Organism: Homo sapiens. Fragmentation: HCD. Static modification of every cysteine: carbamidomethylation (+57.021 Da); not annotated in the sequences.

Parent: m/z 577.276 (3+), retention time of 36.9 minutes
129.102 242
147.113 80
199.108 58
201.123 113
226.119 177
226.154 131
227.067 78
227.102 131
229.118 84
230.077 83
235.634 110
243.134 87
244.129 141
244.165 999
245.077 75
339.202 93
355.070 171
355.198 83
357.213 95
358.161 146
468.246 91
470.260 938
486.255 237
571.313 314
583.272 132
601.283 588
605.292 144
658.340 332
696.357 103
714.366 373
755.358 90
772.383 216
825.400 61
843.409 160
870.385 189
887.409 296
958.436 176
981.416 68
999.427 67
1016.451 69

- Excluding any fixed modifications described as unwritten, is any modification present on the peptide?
  Modifications to report: none.

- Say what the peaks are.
  147.113 y1 +K, 244.165 y2 +P, 470.260 y4 +PE, 235.634 y4++, 571.313 y5 +T, 658.340 y6 +S, 772.383 y7 +N, 887.409 y8 +D, 1016.451 y9 +E, 244.129 b2 +DK, 357.213 b3 +L, 486.255 b4 +E, 601.283 b5 +D, 714.366 b6 +L, 843.409 b7 +E, 958.436 b8 +D, 129.102 y1-H2O, 226.154 y2-H2O, 355.198 y3-H2O, 755.358 y7-NH3, 870.385 y8-NH3, 999.427 y9-NH3, 226.119 b2-H2O, 227.102 b2-NH3, 339.202 b3-H2O, 468.246 b4-H2O, 583.272 b5-H2O, 696.357 b6-H2O, 825.400 b7-H2O, 199.108 int TP, 201.123 int DL-CO, 227.067 int ED-H2O, 229.118 int DL, 230.077 int DN, 243.134 int LE, 245.077 int ED, 358.161 int LED

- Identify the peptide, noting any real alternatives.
  DKLEDLEDNSTPEPK (prob. 99%)

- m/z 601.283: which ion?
  mz=601.283; ion=b5; description=the first 5 residues (DKLED), charge 1+

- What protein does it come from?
  Vasculin-like protein 1 (GPBP1L1, Q9HC44), residues 344 to 358.

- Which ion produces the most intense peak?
  m/z 244.165: y2, the last 2 residues (PK), charge 1+.